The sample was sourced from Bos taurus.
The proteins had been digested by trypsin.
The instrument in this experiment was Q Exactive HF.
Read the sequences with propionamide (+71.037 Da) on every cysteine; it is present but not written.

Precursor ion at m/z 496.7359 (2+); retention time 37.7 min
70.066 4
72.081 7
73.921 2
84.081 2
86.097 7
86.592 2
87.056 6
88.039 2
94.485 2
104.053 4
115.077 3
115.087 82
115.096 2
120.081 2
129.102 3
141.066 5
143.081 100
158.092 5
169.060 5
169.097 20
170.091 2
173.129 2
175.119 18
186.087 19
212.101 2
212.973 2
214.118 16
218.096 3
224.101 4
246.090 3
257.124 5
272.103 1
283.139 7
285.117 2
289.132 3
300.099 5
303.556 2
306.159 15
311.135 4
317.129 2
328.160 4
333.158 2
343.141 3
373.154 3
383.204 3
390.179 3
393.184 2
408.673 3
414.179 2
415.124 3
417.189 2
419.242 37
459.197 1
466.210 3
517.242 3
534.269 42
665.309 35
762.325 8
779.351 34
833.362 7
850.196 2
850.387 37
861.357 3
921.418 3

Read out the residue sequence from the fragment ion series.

With a charge of 2+, the precursor at m/z 496.7359 amounts to 991.457 Da as a neutral molecule.

y series from the C-terminal end, starting value H2O + H+ (19.018):
y1 175.119: +156.101 = R
y2 306.159: +131.040 = M
y3 419.242: +113.083 = L/I
y4 534.269: +115.027 = D
y5 665.309: +131.040 = M
y6 779.351: +114.042 = N
y7 850.387: +71.036 = A
y8 921.418: +71.031 = A
From the final y ion to the full peptide (MH+): 71.05 = A

Take a proton (1.007) as the start and read the b series from the N-terminus:
b2 143.081: +142.074 = possibly A + A
b3 214.118: +71.037 = A
b4 328.160: +114.042 = N
b5 459.197: +131.037 = M

The peptide that matches is AAANMDLMR, with a calculated mass of 991.458 Da. The mass differences alone cannot distinguish L from I.

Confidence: high, 99%
Annotation: y_1 = 175.119 | y_2 = 306.159 | y_3 = 419.242 | y_4 = 534.269 | y_5 = 665.309 | y_5++ = 333.158 | y_6 = 779.351 | y_6++ = 390.179 | y_7 = 850.387 | y_8 = 921.418 | b_2 = 143.081 | b_3 = 214.118 | b_4 = 328.160 | b_5 = 459.197 | y_1-NH3 = 158.092 | y_2-NH3 = 289.132 | y_4-NH3 = 517.242 | y_6-NH3 = 762.325 | y_7-NH3 = 833.362 | y_7-NH3++ = 417.189 | b_4-NH3 = 311.135 | a_2 = 115.087 | internal-AN = 186.087 | internal-NM-CO = 218.096 | internal-NM = 246.090 | internal-AAN = 257.124 | internal-ANM = 317.129 | imm. L/I = 86.097 | imm. N = 87.056 | imm. D = 88.039 | imm. M = 104.053